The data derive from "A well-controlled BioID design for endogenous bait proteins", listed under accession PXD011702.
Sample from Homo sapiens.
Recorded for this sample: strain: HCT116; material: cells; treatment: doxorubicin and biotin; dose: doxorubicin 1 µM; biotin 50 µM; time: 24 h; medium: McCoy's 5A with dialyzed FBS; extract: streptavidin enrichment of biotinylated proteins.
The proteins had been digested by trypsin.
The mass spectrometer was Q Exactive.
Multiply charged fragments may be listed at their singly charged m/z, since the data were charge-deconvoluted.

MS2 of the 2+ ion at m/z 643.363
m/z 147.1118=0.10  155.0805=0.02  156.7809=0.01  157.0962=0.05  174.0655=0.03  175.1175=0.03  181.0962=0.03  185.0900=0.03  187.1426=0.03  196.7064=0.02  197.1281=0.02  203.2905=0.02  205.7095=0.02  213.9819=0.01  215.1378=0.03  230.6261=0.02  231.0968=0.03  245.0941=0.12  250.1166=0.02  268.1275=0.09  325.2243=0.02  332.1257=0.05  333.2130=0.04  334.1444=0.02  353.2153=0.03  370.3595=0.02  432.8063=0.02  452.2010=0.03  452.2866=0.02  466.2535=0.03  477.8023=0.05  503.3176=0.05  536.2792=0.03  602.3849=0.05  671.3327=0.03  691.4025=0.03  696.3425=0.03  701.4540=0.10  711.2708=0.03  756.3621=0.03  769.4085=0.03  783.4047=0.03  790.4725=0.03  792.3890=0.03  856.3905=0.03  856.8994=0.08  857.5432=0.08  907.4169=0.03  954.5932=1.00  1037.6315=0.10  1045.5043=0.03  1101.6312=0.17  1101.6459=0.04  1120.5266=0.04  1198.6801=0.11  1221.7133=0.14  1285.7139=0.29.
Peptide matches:
#1 SPM[+15.9949]PGVVVAVSVK: very strong, 99%
Modifications: oxidation on M3 | Theoretical neutral mass: 1284.7112 Da | Backbone bonds with an ion: 9 of 12 | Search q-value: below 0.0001 | Source protein: Propionyl-CoA carboxylase alpha chain, mitochondrial (PCCA, P05165) | Location: 664-676 | Species: Homo sapiens | Residues whose order the peaks leave open: G5-V6, A9-V10, S11-V12
What each peak is:
954.5932  y10
1285.7139  precursor
1101.6312  y11
245.0941  PM[+15.9949] internal
1198.6801  y12
1037.6315  y11-CH4SO
701.4540  y7
147.1118  y1
268.1275  b3-CH4SO
857.5432  y9
157.0962  a2
332.1257  b3
477.8023  y10++
602.3849  y6
503.3176  y5
333.2130  y3
353.2153  PGVV internal
783.4047  b8
185.0900  b2
452.2866  PGVVV internal
155.0805  PG internal